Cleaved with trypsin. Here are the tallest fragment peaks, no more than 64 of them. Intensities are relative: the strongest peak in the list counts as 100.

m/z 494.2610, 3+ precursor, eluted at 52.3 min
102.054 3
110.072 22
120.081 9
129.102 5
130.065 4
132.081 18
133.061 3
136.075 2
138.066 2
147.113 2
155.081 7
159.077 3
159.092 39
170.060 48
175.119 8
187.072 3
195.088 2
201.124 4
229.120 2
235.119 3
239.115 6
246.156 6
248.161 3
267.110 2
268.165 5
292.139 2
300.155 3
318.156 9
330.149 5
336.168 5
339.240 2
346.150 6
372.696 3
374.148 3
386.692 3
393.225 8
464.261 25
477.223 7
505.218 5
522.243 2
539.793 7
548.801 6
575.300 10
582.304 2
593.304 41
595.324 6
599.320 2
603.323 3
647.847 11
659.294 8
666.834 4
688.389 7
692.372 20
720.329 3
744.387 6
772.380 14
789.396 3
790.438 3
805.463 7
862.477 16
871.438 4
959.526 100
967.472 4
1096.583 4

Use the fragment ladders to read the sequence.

With a charge of 3+, the precursor at m/z 494.2610 amounts to 1479.761 Da as a neutral molecule.

y ladder from the C-terminus, baseline water + proton = 19.018:
y1 175.119: +156.101 = R
y2 246.156: +71.037 = A
y3 393.225: +147.069 = F
y4 464.261: +71.036 = A
y5 593.304: +129.043 = E
y6 692.372: +99.068 = V
y7 805.463: +113.091 = L/I
y8 862.477: +57.014 = G
y9 959.526: +97.049 = P
y10 1096.583: +137.057 = H
Step from the last y ion to MH+: 384.19 = an unread stretch

b ladder, starting at 1.007 for a proton, read from the N-terminus:
b? 522.243: +521.236 = an unread stretch
b? 789.396: +267.153 = an unread stretch

Together the steps give <gap 384.19>HPGLVEAFAR, with each open stretch written as its mass. Leu and Ile weigh the same, so both are written L.

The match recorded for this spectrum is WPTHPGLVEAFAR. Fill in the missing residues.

384.19 Da is WPT, whose residues add up to 384.180.
Peptide mass: 1479.762 Da (calculated).

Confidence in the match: 0.99
Matched peaks:
  102.054 imm E
  110.072 imm H
  120.081 imm F
  155.081 int(PG)
  159.092 imm W
  175.119 y1
  201.124 int(VE-CO)
  229.120 int(VE)
  235.119 int(HP)
  239.115 int(TH)
  246.156 y2
  268.165 int(PGL)
  292.139 int(HPG)
  300.155 int(VEA)
  318.156 int(PTH-H2O)
  336.168 int(PTH)
  393.225 y3
  464.261 y4
  522.243 b4
  539.793 y10-H2O^2+
  548.801 y10^2+
  575.300 y5-H2O
  593.304 y5
  599.320 y11^2+
  603.323 int(PTHPGL)
  647.847 y12^2+
  692.372 y6
  789.396 b7
  805.463 y7
  862.477 y8
  959.526 y9
  1096.583 y10